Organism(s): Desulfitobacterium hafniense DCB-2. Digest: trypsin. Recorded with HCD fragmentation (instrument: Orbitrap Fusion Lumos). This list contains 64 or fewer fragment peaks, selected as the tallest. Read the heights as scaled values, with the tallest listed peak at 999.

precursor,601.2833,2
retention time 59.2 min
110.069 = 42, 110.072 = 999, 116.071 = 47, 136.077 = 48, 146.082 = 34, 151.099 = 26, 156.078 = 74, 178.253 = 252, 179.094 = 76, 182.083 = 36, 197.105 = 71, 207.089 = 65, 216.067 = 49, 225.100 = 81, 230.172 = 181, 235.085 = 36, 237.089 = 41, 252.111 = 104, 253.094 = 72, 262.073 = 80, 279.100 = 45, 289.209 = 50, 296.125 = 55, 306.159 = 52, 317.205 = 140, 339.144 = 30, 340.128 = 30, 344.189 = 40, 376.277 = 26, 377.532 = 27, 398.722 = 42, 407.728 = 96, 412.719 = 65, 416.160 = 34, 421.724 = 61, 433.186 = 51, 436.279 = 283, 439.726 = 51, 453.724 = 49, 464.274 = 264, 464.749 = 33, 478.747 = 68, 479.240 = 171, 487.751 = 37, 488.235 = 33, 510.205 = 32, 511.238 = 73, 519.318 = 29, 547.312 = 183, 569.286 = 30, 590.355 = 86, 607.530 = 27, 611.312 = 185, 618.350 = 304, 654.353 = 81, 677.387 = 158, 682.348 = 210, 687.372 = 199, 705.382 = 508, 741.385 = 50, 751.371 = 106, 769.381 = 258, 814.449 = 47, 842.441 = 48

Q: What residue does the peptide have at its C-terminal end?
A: Tyrosine, written Y.

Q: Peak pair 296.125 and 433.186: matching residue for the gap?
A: The separation is 137.061, consistent with histidine (H) at residue mass 137.059.

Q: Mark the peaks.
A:
- 110.072: immonium H
- 136.077: immonium Y
- 182.083: y1+
- 197.105: int SH-CO
- 207.089: int SH-H2O
- 225.100: int SH
- 230.172: cleaved tag
- 252.111: int HN
- 279.100: y2-NH3+
- 289.209: a1+
- 296.125: y2+
- 317.205: b1+
- 339.144: int SHN
- 416.160: y3-NH3+
- 433.186: y3+
- 436.279: a2+
- 453.724: b6++
- 464.274: b2+
- 547.312: b3-CH4SO+
- 569.286: precursor-CH4SO++
- 611.312: b3+
- 618.350: b4-CH4SO+
- 654.353: a4+
- 682.348: b4+
- 705.382: b5-CH4SO+
- 741.385: a5+
- 751.371: b5-H2O+
- 769.381: b5+
- 842.441: b6-CH4SO+

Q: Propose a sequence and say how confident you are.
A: [+229.1629]-SFM[+15.9949]ASHNY
Probability: 0.99

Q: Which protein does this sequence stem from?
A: protein-glutamate O-methyltransferase (Dhaf_4203, B8FTW8), residues 38 to 45.

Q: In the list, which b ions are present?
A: b1, b2, b3, b4, b5 and b6.